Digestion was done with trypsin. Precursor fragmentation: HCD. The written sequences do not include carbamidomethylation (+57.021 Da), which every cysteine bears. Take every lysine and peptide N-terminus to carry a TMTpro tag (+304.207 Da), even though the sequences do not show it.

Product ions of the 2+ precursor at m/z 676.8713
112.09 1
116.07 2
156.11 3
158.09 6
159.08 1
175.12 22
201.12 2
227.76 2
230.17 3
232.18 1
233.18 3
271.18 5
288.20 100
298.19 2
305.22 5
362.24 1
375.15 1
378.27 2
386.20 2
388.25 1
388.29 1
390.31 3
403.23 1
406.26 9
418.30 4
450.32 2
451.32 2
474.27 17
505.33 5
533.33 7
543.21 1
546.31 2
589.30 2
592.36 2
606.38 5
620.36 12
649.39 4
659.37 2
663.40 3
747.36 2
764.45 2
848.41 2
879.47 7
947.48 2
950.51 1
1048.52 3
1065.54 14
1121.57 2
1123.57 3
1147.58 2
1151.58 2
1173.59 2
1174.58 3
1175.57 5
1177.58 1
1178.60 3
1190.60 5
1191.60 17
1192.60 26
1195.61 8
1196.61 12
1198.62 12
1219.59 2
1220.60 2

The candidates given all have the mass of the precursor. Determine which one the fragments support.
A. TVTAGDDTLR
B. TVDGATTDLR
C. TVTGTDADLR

C, namely TVTGTDADLR.

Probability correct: 0.99
Explained peaks: 175.12: y1 +R | 288.20: y2 +L | 403.23: y3 +D | 474.27: y4 +A | 589.30: y5 +D | 747.36: y7 +GT | 848.41: y8 +T | 947.48: y9 +V | 406.26: b1 +T | 505.33: b2 +V | 606.38: b3 +T | 663.40: b4 +G | 764.45: b5 +T | 879.47: b6 +D | 950.51: b7 +A | 1065.54: b8 +D | 158.09: y1-17 | 271.18: y2-17 | 386.20: y3-17 | 378.27: a1 | 159.08: int TG | 201.12: int VT | 375.15: int TGTD | 112.09: imm. R-17 | 305.22: cleaved tag